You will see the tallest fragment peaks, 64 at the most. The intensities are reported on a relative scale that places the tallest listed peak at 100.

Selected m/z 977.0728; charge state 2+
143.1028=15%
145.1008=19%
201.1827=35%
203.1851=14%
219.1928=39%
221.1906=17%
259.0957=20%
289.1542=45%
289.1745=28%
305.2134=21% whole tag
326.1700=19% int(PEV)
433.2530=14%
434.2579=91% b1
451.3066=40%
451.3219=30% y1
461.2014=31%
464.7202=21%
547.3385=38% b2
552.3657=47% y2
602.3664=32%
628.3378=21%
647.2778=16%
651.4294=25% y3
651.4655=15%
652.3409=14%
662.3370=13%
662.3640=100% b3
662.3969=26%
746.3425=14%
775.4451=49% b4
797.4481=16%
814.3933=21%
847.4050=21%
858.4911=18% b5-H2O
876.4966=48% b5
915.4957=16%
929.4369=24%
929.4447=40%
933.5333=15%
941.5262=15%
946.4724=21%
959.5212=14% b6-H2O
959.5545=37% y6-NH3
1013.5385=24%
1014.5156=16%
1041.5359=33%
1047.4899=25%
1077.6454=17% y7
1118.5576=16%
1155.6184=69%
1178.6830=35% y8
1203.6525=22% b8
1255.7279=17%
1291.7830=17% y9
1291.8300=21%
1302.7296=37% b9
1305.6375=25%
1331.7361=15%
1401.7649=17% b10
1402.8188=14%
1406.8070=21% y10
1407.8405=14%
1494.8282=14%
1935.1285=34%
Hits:
- [iTRAQ8plex]-ELDLTTPEVVTK[iTRAQ8plex], probability 99%
Formula: C73[13C]14H149N19[15N]2O28; Theoretical neutral mass: 1952.1291 Da; Explained intensity: 41%; Backbone bonds with an ion: 9 of 11; From protein: ERBB-3 BINDING PROTEIN 1 (Ahy_A02g006661, A0A445AKL9); Species: Arachis hypogaea; Precursor neutral mass: 1952.131 Da; Order not shown by the fragments: T6-E8

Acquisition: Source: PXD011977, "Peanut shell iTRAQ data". In terms of species, the sample is from Arachis hypogaea. The sample: run type: fraction series; material: shell; extract: high-pH reversed-phase peptide fraction; itraq channels: mixed treatment conditions. The proteins had been digested by trypsin. Recorded on TripleTOF 5600.